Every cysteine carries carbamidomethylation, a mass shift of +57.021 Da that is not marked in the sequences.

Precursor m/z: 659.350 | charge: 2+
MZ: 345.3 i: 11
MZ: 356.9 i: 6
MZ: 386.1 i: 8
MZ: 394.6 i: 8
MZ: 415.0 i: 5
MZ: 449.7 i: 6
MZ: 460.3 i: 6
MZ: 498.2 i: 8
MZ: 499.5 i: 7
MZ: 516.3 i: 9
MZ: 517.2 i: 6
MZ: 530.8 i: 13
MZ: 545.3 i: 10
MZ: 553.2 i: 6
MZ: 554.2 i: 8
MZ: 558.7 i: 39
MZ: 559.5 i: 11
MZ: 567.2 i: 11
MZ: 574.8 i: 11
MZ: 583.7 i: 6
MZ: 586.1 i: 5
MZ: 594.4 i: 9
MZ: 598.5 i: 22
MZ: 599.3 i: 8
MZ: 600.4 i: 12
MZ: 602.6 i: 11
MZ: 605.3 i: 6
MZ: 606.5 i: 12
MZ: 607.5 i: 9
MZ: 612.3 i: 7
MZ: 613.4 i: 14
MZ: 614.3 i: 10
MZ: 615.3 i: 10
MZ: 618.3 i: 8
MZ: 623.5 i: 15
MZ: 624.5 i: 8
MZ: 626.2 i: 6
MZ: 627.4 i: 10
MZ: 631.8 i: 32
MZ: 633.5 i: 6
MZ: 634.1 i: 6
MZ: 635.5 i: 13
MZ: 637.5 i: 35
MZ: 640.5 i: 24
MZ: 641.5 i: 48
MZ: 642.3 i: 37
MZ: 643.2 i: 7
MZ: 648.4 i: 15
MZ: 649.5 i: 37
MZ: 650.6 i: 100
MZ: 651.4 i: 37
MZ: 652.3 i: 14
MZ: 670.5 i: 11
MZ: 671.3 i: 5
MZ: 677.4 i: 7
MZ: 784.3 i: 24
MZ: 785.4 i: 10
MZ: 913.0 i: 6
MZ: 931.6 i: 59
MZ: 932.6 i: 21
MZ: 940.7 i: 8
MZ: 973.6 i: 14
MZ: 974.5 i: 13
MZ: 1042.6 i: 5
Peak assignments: y3 +VAR (345.3), y4 +D (460.3), y6 +PI (670.5), y8 +FN (931.6), y10^2+ +GK (558.7), y11^2+ +S (602.6), b6 (648.4), b9 +PID (973.6), y9-NH3 (1042.6), b5-H2O (516.3), precursor-H2O^2+ (650.6), y6 isotope (671.3), y8 isotope (932.6)
Candidate sequences:
* NSGKFNPIDVAR: confident, 99%
Formula: C57H92N18O18; Monoisotopic mass: 1316.6837 Da; Share of listed intensity explained: 31%; Residues the ladder does not order: G3-K4, F5-N6, P7-I8, V10-R12

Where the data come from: Digested with trypsin. Note that the data were acquired on LTQ Orbitrap Elite with CID fragmentation. Fragment tolerance: 0.5 m/z.